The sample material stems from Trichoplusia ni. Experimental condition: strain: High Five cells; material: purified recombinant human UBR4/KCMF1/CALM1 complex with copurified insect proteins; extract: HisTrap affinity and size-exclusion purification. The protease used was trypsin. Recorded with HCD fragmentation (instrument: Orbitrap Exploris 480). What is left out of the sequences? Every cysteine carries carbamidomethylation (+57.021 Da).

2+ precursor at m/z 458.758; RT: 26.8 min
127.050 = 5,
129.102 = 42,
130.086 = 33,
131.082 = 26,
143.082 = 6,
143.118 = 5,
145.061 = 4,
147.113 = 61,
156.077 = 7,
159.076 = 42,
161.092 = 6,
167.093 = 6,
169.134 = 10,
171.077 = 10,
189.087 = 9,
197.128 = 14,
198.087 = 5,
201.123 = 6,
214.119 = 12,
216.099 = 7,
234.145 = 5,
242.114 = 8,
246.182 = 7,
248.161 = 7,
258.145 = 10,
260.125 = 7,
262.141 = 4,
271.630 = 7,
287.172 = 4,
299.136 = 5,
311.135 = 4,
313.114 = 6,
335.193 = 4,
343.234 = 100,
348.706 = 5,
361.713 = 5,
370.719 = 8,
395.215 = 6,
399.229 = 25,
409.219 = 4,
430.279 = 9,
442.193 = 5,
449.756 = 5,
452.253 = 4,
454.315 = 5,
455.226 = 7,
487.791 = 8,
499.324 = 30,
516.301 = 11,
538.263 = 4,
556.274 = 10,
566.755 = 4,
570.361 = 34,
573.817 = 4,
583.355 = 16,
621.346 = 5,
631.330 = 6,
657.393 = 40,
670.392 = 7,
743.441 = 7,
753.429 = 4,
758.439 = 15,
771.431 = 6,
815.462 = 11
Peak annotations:
147.113	y1+ +K
246.182	y2+ +V
343.234	y3+ +P
499.324	y5+ +GV
570.361	y6+ +A
657.393	y7+ +S
758.439	y8+ +T
815.462	y9+ +G
159.076	b2+ +TG
260.125	b3+ +T
129.102	y1-H2O+
130.086	y1-NH3+
370.719	y8-H2O++
399.229	y9-H2O++
242.114	b3-H2O+
556.274	b7-H2O+
131.082	a2+
449.756	precursor-H2O++
161.092	internal TS-CO
169.134	internal VP-CO
171.077	internal TS-H2O
189.087	internal TS
197.128	internal VP
198.087	internal SAG-H2O
216.099	internal SAG
Call: TGTSAGVPVK, probability 0.99
PTMs: none; Chemical formula: C39H69N11O14; Share of listed intensity explained: 70%; Bonds covered: 8 of 9; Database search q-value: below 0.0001; Precursor neutral mass: 915.501 Da